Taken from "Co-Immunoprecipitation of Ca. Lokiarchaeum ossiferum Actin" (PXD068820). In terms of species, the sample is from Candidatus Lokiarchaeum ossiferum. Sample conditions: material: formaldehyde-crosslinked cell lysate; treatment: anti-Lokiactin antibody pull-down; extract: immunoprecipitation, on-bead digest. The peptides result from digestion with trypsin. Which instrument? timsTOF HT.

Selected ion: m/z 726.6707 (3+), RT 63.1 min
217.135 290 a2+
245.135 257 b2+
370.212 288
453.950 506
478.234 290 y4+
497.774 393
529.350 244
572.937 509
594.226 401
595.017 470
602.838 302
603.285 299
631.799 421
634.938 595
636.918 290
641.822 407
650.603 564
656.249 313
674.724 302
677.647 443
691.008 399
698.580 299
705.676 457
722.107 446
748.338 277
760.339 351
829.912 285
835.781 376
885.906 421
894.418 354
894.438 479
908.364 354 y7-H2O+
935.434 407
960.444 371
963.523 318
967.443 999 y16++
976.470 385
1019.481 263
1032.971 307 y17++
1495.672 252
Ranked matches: {"LMFPVEHGVIEDWM(ox)AMEK": "30%", "LMFPVEHGVIEDW(ox)MAMEK": "5%"}
The peaks do not settle the modification site.
Neutral mass: 2176.990 Da